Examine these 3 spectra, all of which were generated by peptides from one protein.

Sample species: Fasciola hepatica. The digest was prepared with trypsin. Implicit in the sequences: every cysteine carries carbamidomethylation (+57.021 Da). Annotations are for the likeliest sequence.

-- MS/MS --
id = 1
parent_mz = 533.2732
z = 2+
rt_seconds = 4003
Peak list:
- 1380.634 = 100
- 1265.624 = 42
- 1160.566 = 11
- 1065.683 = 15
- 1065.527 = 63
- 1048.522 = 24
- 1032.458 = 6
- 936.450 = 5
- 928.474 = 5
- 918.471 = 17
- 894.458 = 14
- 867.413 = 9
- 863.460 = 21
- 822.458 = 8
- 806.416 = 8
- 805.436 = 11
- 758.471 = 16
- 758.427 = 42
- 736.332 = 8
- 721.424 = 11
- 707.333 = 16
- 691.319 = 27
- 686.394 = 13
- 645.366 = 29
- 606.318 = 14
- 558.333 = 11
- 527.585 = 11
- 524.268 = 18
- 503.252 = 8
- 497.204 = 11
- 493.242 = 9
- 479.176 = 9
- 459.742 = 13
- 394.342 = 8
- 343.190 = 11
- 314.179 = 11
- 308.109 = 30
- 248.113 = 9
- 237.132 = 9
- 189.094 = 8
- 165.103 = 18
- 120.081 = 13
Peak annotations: 558.333 (y5), 645.366 (y6 +S), 758.427 (y7 +L), 918.471 (y8 +C), 459.742 (y8++), 308.109 (b2 +FC), 314.179 (y6-H2O++), 524.268 (parent-H2O++), 120.081 (imm. F)
Possible peptides:
1. FCLSNSPLK (prob. 0.95)

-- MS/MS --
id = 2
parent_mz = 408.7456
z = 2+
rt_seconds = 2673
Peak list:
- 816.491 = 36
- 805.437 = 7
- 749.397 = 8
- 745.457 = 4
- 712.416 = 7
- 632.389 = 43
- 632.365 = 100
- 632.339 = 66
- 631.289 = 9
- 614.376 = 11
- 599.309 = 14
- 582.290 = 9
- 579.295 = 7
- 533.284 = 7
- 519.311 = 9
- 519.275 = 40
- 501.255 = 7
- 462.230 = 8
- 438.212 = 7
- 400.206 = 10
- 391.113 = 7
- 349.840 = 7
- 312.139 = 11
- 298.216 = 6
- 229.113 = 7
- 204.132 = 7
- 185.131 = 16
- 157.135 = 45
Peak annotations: 204.132 (y2 +GK), 519.275 (y5 +SEV), 632.365 (y6 +L), 745.457 (y7 +I), 185.131 (b2 +AI), 298.216 (b3 +L), 157.135 (a2), 816.491 (parent)
Possible peptides:
1. AILSEVGK (prob. 0.95)

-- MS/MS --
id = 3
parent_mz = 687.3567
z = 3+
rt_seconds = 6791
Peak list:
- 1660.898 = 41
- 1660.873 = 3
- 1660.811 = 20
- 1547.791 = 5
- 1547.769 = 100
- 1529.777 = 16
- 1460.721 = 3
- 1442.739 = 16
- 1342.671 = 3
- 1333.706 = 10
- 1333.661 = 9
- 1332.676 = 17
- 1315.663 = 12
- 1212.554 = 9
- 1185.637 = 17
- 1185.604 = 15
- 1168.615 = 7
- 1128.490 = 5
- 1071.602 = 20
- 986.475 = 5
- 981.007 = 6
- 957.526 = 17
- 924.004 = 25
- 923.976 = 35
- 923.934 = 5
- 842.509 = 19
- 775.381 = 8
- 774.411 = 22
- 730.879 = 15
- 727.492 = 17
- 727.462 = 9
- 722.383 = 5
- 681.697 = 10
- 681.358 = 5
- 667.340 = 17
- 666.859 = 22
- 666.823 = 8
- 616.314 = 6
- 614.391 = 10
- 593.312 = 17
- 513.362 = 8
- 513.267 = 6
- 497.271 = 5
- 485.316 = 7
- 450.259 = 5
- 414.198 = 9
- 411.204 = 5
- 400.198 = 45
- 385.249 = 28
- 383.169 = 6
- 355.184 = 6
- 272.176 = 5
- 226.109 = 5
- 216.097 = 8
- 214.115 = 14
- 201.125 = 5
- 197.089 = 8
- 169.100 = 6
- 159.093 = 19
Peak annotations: 385.249 (y3 +PLR), 614.391 (y5 +TK), 727.492 (y6 +L), 842.509 (y7 +D), 957.526 (y8 +D), 1185.637 (y10 +NN), 593.312 (y10++), 1332.676 (y11 +F), 666.859 (y11++), 1460.721 (y12 +Q), 730.879 (y12++), 1547.791 (y13 +S), 1660.873 (y14 +L), 923.976 (y15++ +W), 981.007 (y16++ +N), 214.115 (b2 +VN), 400.198 (b3 +W), 1168.615 (y10-NH3), 1315.663 (y11-NH3), 1442.739 (y12-H2O), 1529.777 (y13-H2O), 197.089 (b2-NH3), 383.169 (b3-NH3), 681.358 (parent-H2O+++), 201.125 (int. LS), 216.097 (int. SQ), 159.093 (imm. W), 681.697 (parent-H2O+++ M+1)
Possible peptides:
1. VNWLSQFNNDDLTKPLR (prob. 0.99)

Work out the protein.
XPG N-terminal domain-containing protein (D915_010345, A0A4E0R043).

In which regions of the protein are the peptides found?
FCLSNSPLK (234-242), VNWLSQFNNDDLTKPLR (292-308), AILSEVGK (309-316).

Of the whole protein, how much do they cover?
In residues: 34 of 733, or 5%.